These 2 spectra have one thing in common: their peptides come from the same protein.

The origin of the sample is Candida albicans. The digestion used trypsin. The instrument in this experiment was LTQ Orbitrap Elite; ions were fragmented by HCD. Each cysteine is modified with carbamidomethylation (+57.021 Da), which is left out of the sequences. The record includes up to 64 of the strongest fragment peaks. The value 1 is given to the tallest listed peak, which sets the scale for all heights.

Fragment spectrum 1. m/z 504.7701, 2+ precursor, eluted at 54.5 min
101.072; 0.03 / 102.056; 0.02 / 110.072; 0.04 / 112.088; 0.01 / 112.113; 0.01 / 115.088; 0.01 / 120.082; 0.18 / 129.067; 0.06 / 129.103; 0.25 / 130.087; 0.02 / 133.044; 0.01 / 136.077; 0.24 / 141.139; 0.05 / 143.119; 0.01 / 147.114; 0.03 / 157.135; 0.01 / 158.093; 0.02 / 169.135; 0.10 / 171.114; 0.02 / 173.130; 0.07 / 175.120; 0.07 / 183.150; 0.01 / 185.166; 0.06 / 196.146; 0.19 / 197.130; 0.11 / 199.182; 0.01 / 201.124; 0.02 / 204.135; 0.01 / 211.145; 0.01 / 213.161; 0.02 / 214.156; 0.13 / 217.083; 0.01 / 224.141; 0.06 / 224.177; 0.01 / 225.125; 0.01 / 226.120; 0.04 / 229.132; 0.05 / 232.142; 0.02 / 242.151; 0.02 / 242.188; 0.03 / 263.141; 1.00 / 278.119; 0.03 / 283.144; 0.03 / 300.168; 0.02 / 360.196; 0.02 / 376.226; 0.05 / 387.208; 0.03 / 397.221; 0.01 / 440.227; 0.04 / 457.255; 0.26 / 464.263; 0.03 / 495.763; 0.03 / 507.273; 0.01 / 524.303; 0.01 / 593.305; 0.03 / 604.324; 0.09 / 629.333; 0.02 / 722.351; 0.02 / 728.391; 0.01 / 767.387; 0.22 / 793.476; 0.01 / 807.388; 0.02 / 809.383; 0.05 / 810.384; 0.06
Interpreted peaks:
a1 101.072
R-17 immonium 112.088
F immonium 120.082
Y immonium 136.077
y1-17 158.093
y1 175.120
a2 214.156
b2-18 224.141
b2-17 225.125
y4^2+ 229.132
y2 232.142
b2 242.151
b3-18 387.208
y4-17 440.227
y4 457.255
prec-18^2+ 495.763
y5 604.324
y6 767.387
Match: QIYFPQGR, near certain, 99%

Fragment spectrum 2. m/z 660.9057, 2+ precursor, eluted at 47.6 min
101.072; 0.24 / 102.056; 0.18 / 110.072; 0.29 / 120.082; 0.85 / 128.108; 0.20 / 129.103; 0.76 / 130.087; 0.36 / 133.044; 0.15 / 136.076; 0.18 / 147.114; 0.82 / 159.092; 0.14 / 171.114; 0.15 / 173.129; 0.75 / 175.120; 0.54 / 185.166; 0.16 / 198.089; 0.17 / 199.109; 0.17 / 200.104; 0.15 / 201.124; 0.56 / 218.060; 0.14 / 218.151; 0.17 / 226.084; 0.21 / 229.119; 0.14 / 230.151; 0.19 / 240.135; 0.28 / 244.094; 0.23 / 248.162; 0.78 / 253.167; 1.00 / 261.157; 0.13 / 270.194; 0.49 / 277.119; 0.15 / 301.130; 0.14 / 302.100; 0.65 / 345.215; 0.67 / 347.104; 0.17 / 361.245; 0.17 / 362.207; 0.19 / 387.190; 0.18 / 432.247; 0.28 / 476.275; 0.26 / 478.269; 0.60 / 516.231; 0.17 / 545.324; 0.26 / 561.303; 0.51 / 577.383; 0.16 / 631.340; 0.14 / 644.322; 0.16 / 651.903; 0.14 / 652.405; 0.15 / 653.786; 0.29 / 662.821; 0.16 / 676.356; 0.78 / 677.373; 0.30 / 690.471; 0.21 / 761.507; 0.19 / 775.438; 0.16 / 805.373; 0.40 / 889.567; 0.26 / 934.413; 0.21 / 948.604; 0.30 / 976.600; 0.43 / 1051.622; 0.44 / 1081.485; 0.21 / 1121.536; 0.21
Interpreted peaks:
Q immonium 101.072
y1-18 129.103
y1-17 130.087
y1 147.114
y2-18 230.151
y2 248.162
b2-17 253.167
b2 270.194
y3 345.215
y4 432.247
b5 577.383
y6 631.340
prec-18^2+ 651.903
prec-18^2+ isotope 652.405
b6 690.471
b7 761.507
b8 889.567
a9 948.604
b9 976.600
y10 1051.622
Match: IRPPIIAQSPTK, near certain, 99%

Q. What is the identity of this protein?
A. Large ribosomal subunit protein uL23m (MRP20, A0A1D8PCJ1).

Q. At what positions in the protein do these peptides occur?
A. IRPPIIAQSPTK (52-63), QIYFPQGR (119-126).

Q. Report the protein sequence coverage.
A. They cover 7% of the protein, 20 of its 293 residues.